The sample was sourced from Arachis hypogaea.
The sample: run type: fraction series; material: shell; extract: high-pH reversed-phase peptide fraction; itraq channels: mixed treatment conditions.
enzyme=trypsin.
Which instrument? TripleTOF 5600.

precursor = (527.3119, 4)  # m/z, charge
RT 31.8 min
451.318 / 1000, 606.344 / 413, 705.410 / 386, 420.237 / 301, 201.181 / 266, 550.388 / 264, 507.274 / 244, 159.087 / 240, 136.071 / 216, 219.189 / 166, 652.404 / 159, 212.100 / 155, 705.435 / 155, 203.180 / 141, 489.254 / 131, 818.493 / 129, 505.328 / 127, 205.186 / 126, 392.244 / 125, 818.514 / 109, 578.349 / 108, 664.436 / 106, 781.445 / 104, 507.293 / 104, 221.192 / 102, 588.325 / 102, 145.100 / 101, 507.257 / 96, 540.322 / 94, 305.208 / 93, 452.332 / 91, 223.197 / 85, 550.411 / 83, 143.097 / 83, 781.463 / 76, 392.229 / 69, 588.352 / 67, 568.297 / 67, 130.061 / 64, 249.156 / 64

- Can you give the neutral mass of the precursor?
  Mass (neutral) 2105.218 Da, computed as (m/z − 1.00728) × 4.

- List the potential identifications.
  (itraq8)-DSVVLLGGPNWNVK(itraq8) - near certain, 99%

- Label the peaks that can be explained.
  392.24: a1+
420.24: b1+
451.32: y1+
489.25: b2-H2O+
507.27: b2+
550.39: y2+
578.35: a3+
588.33: y8++
606.34: b3+
664.44: y3+
705.41: b4+
818.49: b5+

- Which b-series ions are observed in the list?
  b1, b2, b3, b4 and b5.

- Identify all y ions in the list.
  y1, y2, y3 and y8.

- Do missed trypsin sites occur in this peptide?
  Zero missed sites.

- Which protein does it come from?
  Peroxidase (Ahy_B07g087267, A0A444YBL7), residues 131 to 144; the same sequence is also encoded elsewhere (other genes: 1).